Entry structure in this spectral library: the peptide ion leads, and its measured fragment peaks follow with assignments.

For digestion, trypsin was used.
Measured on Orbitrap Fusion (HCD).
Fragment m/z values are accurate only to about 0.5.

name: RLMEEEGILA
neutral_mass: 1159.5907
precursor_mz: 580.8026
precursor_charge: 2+
peak_list:
  958.56: 100  # b8
  845.49: 87  # b7
  930.53: 55
  959.50: 54  # b8 iso1
  203.21: 38  # y2
  846.47: 37  # b7 iso1
  456.40: 32
  931.51: 31
  136.16: 20
  920.57: 15
  235.17: 15
  689.61: 11
  849.50: 9
  120.15: 9
  736.47: 9
  788.47: 8  # b6
  545.34: 8
  739.04: 8
  147.15: 8
  199.21: 8
  659.33: 8  # b5
  933.52: 7
  960.42: 7
  932.51: 7
  130.19: 6
  129.19: 6  # a1
  394.85: 6
  187.18: 6
  263.20: 6
  530.34: 6  # b4
  639.08: 5
  571.56: 5
  215.19: 5
  242.15: 5
  143.17: 5
  817.46: 5  # a7
  562.48: 5
  323.18: 5
  185.16: 5
  204.23: 5
  227.19: 4
  423.41: 4
  565.44: 4
  572.42: 4
  740.09: 4
  201.18: 4
  625.22: 4
  221.14: 4
  330.21: 4
  847.41: 4
  200.17: 3
  401.29: 3  # b3
  173.19: 3
  313.22: 3
  561.30: 3
  175.15: 3
  833.47: 3
  246.25: 3
  251.12: 3
  317.21: 3
  249.11: 3
  446.32: 3
  690.59: 3
  828.50: 3  # b7-NH3
Confidence: confident

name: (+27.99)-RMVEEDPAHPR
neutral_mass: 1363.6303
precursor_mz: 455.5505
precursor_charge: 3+
peak_list:
  788.39: 100  # b6
  289.31: 77  # y5 2+
  577.36: 66  # y5
  272.24: 56  # y2
  409.29: 52  # y3
  480.32: 48  # y4
  544.30: 48  # b4
  789.37: 44  # b6 iso1
  673.38: 31  # b5
  415.24: 29  # b3
  110.24: 26  # immonium H
  175.17: 25  # y1
  578.35: 25  # y5 iso1
  205.23: 22  # y3 2+
  790.37: 19
  481.27: 16  # y4 iso1
  545.29: 15  # b4 iso1
  387.33: 14  # a3
  120.16: 14
  129.12: 13
  410.28: 13  # y3 iso1
  674.35: 12  # b5 iso1
  645.33: 12
  169.18: 11
  255.18: 11  # y2-NH3
  516.27: 11  # a4 or y9-H2O 2+
  185.15: 11  # b1
  716.37: 11
  956.46: 11  # b8
  130.13: 10
  141.15: 10
  416.35: 10  # b3 iso1
  136.13: 10
  560.41: 9
  449.80: 9  # p-H2O 3+
  241.18: 8
  928.50: 8
  770.35: 8  # b6-H2O
  227.18: 8
  240.50: 8
  273.21: 7
  235.30: 7
  490.31: 7
  526.33: 7  # b4-H2O
  347.05: 7
  316.20: 6  # b2
  239.19: 6
  303.33: 6
  306.25: 6
  579.32: 6
  398.25: 6  # b3-NH3
  717.40: 6
  373.30: 6
  426.22: 6
  690.37: 6
  288.24: 6  # a2
  245.16: 6
  470.40: 5
  546.33: 5
  957.42: 5  # b8 iso1
  356.28: 5
  675.34: 5
  692.37: 5  # y6
  417.29: 5
Confidence: fairly confident

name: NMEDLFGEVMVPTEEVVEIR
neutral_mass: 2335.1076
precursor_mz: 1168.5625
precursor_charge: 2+
peak_list:
  1071.61: 100  # y9
  1072.63: 72  # y9 iso1
  805.49: 57
  490.23: 38  # b4
  1064.73: 33
  643.32: 32
  904.42: 30
  1108.23: 28
  806.45: 28
  228.17: 28  # b2-H2O
  1158.81: 26
  1073.62: 23
  603.31: 22  # b5
  1170.68: 20  # y10
  807.48: 19
  982.72: 18
  1159.59: 18
  457.20: 18
  496.30: 17
  1109.22: 17
  1057.43: 17
  905.54: 16
  530.34: 16
  756.48: 16
  1035.58: 16  # b9
  599.35: 16
  575.31: 15  # a5
  757.38: 15
  625.39: 15
  1301.73: 15  # y11
  936.41: 15  # b8
  713.46: 15
  733.34: 15  # b6-NH3
  136.13: 14
  626.37: 14
  1118.55: 14
  329.15: 14
  615.29: 14  # y5
  1150.44: 14
  1100.15: 14
  439.31: 13
  175.16: 13  # y1
  750.34: 13  # b6
  985.73: 13
  644.30: 13
  1017.51: 13  # b9-H2O
  1036.59: 13  # b9 iso1
  229.16: 13
  749.54: 13
  417.15: 13
  611.32: 13
  246.15: 12  # b2
  1206.74: 12
  440.26: 12
  1018.65: 12
  870.62: 12
  311.15: 12
  873.33: 12
  739.44: 12
  743.53: 11
  981.80: 11  # y17 2+
  748.32: 11
  328.30: 11
  744.44: 11  # y6
Confidence: confident